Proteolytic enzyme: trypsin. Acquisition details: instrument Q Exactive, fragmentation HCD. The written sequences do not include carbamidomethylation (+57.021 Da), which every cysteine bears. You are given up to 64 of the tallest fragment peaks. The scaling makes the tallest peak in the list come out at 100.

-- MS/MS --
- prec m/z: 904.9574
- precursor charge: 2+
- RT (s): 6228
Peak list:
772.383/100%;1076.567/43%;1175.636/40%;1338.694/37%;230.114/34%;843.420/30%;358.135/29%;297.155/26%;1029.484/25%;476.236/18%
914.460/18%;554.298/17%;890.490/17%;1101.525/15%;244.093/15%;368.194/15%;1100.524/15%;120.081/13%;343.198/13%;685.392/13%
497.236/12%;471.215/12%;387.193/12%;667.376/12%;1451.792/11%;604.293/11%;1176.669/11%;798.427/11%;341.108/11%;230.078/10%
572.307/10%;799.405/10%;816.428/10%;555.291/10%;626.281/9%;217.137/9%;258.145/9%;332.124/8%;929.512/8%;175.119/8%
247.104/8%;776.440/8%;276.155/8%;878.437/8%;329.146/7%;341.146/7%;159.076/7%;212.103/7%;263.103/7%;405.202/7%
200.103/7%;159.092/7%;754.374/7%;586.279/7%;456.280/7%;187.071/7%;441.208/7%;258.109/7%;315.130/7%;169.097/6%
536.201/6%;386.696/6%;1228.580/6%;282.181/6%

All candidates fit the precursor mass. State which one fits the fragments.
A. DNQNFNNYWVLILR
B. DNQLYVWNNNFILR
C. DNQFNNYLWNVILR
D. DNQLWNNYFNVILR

Answer: B
Matched ions (b and y): 4 for A, 10 for B, 4 for C and 6 for D.

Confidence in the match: almost certain
Fragment annotation:
y1	175.119
y6	776.440
y7	890.490
y8	1076.567
y9	1175.636
y10	1338.694
y11	1451.792
b2	230.078
b3	358.135
b4	471.215
b3-NH3	341.108
F immonium	120.081
W immonium	159.092